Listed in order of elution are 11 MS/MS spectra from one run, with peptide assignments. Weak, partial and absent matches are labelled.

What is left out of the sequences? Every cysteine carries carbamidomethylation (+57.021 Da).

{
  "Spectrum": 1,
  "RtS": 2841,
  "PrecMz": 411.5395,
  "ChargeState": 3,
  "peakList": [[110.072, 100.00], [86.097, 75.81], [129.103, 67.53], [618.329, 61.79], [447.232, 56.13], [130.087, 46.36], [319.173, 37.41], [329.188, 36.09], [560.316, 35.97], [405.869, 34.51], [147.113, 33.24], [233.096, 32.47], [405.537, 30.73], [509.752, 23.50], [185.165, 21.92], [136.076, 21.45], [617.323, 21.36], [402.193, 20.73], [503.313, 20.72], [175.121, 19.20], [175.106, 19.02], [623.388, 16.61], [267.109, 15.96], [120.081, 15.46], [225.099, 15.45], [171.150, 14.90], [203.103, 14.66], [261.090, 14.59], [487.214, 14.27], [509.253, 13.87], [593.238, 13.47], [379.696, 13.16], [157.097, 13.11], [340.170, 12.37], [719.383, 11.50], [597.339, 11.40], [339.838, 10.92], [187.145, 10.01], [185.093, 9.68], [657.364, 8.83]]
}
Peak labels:
147.11: y1
503.31: y4
267.11: b2
593.24: b4
487.21: b7++
129.10: y1-H2O
130.09: y1-NH3
405.54: precursor-H2O+++
405.87: precursor-NH3+++
86.10: L/I immonium
110.07: H immonium
136.08: Y immonium
What it could be: {"HEYYHDKLK": "secure, 99%"}
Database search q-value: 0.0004 | Source protein: 5'-3' exoribonuclease 1 (XRN1, P22147) | Protein positions: 513-521 | Species: Saccharomyces cerevisiae | Order not fixed by the main ion series: H1-E2, D6-K7

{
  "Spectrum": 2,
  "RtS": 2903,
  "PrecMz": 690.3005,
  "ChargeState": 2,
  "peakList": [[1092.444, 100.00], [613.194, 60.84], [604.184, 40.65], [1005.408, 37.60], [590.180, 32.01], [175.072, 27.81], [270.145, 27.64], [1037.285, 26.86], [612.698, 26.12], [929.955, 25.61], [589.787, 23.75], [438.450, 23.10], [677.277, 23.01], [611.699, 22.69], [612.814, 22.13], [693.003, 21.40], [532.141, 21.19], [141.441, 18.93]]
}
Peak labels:
1005.41: y9
1092.44: y10
175.07: b2
270.15: b3-H2O
What it could be: {"SSISDNENEAGEK": "probable, 90%"}
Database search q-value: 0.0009 | Source protein: Glycerol uptake/efflux facilitator protein (FPS1, P23900) | Protein positions: 598-610 | Species: Saccharomyces cerevisiae | Order not fixed by the main ion series: D5-K13

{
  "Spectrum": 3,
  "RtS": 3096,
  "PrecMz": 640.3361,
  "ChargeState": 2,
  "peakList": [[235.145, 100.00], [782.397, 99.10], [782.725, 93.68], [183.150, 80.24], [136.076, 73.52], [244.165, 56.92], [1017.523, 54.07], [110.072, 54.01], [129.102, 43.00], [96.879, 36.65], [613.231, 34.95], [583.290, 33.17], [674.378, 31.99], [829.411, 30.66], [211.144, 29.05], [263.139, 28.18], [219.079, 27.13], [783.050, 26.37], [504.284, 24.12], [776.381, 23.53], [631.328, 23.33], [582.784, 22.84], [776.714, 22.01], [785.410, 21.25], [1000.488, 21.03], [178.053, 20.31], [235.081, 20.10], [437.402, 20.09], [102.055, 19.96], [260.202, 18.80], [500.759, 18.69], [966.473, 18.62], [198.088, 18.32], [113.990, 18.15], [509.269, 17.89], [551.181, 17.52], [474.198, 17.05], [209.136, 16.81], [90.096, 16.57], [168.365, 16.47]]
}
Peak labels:
504.28: y4
674.38: y6
1017.52: y9
509.27: y9++
263.14: b2
776.38: b7
129.10: y1-H2O
785.41: y7-NH3
1000.49: y9-NH3
500.76: y9-NH3++
235.15: a2
631.33: precursor-H2O++
136.08: Y immonium
What it could be: {"YVNTQGIDNKK": "probable, 90%"}
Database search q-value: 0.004 | Source protein: ATP-dependent RNA helicase DBP10 (DBP10, Q12389) | Protein positions: 845-855 | Species: Saccharomyces cerevisiae | Order not fixed by the main ion series: Y1-V2, N3-Q5, G6-I7, D8-K11

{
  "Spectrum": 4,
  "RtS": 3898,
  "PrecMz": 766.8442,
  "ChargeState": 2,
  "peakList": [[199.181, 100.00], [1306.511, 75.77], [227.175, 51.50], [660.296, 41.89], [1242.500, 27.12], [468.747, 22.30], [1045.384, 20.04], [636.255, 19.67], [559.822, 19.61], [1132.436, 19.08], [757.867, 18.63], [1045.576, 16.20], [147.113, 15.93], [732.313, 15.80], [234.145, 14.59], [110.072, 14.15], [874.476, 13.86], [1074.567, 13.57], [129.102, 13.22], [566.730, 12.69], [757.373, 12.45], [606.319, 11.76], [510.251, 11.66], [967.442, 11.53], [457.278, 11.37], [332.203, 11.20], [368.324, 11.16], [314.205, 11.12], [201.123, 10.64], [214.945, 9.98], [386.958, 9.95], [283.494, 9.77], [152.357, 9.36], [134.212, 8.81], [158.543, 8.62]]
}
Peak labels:
147.11: y1
234.15: y2
510.25: y4
1132.44: y10
566.73: y10++
1306.51: y12
227.18: b2
314.21: b3
129.10: y1-H2O
199.18: a2
201.12: internal-IS
What it could be: {"IISSSGM[+15.9949]DESEFSK": "probable, 90%"}
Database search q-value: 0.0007 | Source protein: ATPase expression protein 2, mitochondrial (AEP2, P22136) | Protein positions: 105-118 | Species: Saccharomyces cerevisiae | Order not fixed by the main ion series: S5-S10, E11-F12

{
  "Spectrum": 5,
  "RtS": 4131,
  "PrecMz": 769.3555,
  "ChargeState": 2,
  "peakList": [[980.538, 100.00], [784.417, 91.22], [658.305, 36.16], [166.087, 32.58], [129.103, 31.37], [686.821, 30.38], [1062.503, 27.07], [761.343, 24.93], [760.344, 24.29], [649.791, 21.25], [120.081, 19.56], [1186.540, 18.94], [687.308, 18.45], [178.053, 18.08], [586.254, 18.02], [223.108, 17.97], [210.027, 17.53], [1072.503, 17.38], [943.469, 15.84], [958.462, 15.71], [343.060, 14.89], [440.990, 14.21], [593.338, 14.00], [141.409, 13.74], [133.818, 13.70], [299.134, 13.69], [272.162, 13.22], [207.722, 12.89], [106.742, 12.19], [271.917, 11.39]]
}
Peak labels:
166.09: y1
223.11: y2
943.47: b8
1072.50: b9
1186.54: b10
658.31: b11++
686.82: b12++
649.79: b11-NH3++
760.34: precursor-H2O++
120.08: F immonium
What it could be: {"KKLDVDDEENEGF": "probable, 90%"}
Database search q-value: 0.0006 | Source protein: Multiple RNA-binding domain-containing protein 1 (MRD1, Q06106) | Protein positions: 875-887 | Species: Saccharomyces cerevisiae | Order not fixed by the main ion series: K1-E8

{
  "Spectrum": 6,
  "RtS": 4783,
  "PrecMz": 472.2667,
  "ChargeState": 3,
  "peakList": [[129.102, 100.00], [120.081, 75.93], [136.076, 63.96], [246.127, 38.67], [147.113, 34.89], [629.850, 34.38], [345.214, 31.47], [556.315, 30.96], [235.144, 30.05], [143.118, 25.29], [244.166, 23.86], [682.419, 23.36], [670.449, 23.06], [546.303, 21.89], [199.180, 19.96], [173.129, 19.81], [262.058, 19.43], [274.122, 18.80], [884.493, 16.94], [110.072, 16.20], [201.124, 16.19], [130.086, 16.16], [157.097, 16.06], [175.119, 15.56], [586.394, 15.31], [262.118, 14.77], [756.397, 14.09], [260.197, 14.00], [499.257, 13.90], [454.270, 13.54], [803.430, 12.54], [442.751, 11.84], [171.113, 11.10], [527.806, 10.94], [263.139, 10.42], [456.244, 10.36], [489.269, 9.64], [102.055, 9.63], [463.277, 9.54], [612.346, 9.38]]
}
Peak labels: none made
What it could be: none found

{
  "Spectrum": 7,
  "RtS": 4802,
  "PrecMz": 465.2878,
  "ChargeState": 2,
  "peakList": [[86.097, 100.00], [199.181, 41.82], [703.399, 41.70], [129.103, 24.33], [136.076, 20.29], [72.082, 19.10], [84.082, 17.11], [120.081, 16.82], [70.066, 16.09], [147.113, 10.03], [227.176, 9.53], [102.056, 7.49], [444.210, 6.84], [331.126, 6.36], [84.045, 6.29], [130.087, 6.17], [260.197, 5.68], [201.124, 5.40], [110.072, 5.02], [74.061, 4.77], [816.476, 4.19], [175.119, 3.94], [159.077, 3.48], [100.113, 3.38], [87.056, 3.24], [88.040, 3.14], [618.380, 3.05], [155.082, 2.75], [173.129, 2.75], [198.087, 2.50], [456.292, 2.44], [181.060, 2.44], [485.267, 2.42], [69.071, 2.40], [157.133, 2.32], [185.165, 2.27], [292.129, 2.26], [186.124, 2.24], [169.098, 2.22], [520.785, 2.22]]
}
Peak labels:
147.11: y1
260.20: y2
703.40: y6
816.48: y7
227.18: b2
129.10: y1-H2O
130.09: y1-NH3
199.18: a2
173.13: internal-IS-CO
201.12: internal-IS
331.13: internal-SQD
444.21: internal-ISQD
84.05: Q-NH3 immonium
84.08: K-NH3 immonium
86.10: L/I immonium
88.04: D immonium
What it could be: {"LISQDILK": "favoured, 70%", "IINDTLIK": "outside chance, 25%"}

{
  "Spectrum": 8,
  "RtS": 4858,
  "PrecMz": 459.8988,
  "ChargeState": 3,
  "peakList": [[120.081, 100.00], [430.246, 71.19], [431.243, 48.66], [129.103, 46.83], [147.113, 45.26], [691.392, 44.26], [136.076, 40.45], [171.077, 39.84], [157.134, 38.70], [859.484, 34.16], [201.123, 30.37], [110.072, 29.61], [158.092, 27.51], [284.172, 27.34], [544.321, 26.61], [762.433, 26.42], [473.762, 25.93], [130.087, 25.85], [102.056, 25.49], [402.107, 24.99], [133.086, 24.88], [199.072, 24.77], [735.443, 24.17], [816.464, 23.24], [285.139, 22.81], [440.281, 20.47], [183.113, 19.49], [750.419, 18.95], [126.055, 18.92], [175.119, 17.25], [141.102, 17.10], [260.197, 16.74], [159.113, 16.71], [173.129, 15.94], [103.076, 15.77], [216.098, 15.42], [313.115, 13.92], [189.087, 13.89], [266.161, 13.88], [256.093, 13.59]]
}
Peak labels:
147.11: y1
284.17: y2
431.24: y3
544.32: y4
691.39: y5
762.43: y6
859.48: y7
430.25: y7++
473.76: y8++
129.10: y1-H2O
130.09: y1-NH3
266.16: y2-H2O
199.07: b2-H2O
313.12: b3-H2O
102.06: a1
189.09: a2
216.10: internal-NT
110.07: H immonium
120.08: F immonium
What it could be: {"ESNTSPAFIFHK": "secure, 99%"}
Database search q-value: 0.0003 | Source protein: Importin alpha re-exporter (CSE1, P33307) | Protein positions: 528-539 | Species: Saccharomyces cerevisiae | Order not fixed by the main ion series: E1-T4

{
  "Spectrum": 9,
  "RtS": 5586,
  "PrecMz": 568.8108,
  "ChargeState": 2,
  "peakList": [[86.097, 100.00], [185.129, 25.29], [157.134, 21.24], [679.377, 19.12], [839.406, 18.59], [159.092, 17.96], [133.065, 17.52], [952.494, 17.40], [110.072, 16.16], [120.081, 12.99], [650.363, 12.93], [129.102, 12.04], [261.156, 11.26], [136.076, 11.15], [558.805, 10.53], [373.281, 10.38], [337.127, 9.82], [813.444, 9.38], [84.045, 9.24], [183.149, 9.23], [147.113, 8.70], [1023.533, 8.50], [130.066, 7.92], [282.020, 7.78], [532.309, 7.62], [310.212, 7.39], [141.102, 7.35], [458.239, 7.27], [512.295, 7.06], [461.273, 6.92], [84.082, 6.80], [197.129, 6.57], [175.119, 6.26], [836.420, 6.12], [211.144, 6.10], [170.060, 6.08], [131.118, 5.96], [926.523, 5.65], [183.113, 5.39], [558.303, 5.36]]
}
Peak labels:
147.11: y1
261.16: y2
461.27: y4
532.31: y5
679.38: y6
839.41: y7
952.49: y8
1023.53: y9
185.13: b2
458.24: b4
129.10: y1-H2O
157.13: a2
84.08: K-NH3 immonium
86.10: L/I immonium
120.08: F immonium
What it could be: {"LALCFASLNK": "secure, 99%"}
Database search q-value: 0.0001 | Source protein: N-terminal acetyltransferase A complex subunit NAT1 (NAT1, P12945) | Protein positions: 727-736 | Species: Saccharomyces cerevisiae | Order not fixed by the main ion series: S7-L8

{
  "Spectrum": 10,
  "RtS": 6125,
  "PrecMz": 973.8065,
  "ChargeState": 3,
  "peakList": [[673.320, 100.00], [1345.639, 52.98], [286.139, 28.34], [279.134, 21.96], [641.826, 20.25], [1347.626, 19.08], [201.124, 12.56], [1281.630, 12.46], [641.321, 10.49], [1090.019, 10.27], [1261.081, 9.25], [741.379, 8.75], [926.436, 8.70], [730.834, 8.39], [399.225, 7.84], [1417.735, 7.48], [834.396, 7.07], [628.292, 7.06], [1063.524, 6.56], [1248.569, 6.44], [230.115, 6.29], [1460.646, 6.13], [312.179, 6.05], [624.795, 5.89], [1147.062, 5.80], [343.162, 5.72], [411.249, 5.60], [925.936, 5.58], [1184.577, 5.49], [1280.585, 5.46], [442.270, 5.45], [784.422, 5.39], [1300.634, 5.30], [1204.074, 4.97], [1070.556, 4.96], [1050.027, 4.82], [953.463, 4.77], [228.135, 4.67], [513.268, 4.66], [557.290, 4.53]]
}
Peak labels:
312.18: y2
411.25: y3
1248.57: y10
624.80: y10++
1345.64: y11
673.32: y11++
1460.65: y12
730.83: y12++
925.94: y15++
1090.02: y18++
1204.07: y20++
1261.08: y21++
286.14: b3
399.23: b4
513.27: b5
628.29: b6
741.38: b7
557.29: y4-NH3
1184.58: y10-CH4SO
1281.63: y11-CH4SO
641.32: y11-CH4SO++
953.46: b9-NH3
228.14: internal-IN
230.12: internal-TQ
343.16: internal-DIN
442.27: internal-ITQV
926.44: y15++ isotope
What it could be: {"GIDINDITQVINYDPPM[+15.9949]SSQQYVHR": "probable, 90%"}
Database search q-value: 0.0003 | Source protein: ATP-dependent RNA helicase DBP6 (DBP6, P53734) | Protein positions: 531-555 | Species: Saccharomyces cerevisiae | Order not fixed by the main ion series: G1-D3, T8-V10, I11-Y13, P16-Y22, H24-R25

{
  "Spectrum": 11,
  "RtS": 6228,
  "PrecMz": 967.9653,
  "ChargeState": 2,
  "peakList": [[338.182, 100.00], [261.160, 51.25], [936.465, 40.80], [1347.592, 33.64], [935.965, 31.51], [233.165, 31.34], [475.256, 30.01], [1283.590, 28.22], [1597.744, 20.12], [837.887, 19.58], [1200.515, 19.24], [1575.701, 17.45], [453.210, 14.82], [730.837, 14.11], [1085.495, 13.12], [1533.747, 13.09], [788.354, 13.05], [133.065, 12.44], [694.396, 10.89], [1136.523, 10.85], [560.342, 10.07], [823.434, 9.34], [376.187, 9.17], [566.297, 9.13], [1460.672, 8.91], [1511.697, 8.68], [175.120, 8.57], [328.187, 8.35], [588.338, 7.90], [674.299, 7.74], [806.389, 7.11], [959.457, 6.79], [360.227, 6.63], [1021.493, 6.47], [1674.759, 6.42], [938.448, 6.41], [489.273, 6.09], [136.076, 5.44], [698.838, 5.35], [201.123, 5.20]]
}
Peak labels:
175.12: y1
338.18: y2
453.21: y3
566.30: y4
694.40: y5
823.43: y6
938.45: y7
1085.50: y8
1200.52: y9
1347.59: y10
674.30: y10++
1460.67: y11
730.84: y11++
1575.70: y12
788.35: y12++
1674.76: y13
837.89: y13++
261.16: b2
360.23: b3
475.26: b4
588.34: b5
1597.74: b13
1021.49: y8-CH4SO
1136.52: y9-CH4SO
1283.59: y10-CH4SO
698.84: y11-CH4SO++
1511.70: y12-CH4SO
1533.75: b13-CH4SO
233.17: a2
560.34: a5
935.97: precursor-CH4SO++
959.46: precursor-NH3++
328.19: internal-LVD
376.19: internal-DIF
136.08: Y immonium
936.47: precursor-CH4SO++ isotope
What it could be: {"FLVDIFDM[+15.9949]DEKIDYR": "secure, 99%"}
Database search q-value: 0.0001 | Source protein: Low-affinity Fe(2+) transport protein (FET4, P40988) | Protein positions: 306-320 | Species: Saccharomyces cerevisiae | Order not fixed by the main ion series: F1-L2

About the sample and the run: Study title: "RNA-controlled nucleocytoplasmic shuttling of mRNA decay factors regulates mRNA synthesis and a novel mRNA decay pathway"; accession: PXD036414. The sample was sourced from Saccharomyces cerevisiae. Sample details: treatment: anti-FLAG pull-down (bait Xrn1-FLAG); extract: SDS-PAGE in-gel tryptic digest. The protein sample was treated with trypsin for digestion. The instrument in this experiment was Q Exactive; ions were fragmented by HCD.